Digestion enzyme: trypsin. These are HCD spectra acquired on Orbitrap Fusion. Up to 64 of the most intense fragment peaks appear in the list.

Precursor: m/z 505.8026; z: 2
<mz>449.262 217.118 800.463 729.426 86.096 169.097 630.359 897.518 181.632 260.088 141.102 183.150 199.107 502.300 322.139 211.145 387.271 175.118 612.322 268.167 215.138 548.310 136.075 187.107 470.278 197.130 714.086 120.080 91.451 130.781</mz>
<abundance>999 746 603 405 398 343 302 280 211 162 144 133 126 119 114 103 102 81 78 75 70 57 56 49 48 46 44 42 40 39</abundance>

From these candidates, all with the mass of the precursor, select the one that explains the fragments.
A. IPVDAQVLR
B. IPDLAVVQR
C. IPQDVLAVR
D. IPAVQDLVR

D. Matches (b and y ions) = 6 for A, 5 for B, 5 for C and 9 for D.

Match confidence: very strong
Identified fragments: [(86.096, "imm L/I"), (141.102, "internal PA-CO"), (169.097, "internal PA"), (175.118, "y1+"), (183.150, "a2+"), (211.145, "b2+"), (268.167, "internal PAV"), (387.271, "y3+"), (449.262, "y8++"), (502.300, "y4+"), (630.359, "y5+"), (729.426, "y6+"), (800.463, "y7+"), (897.518, "y8+")]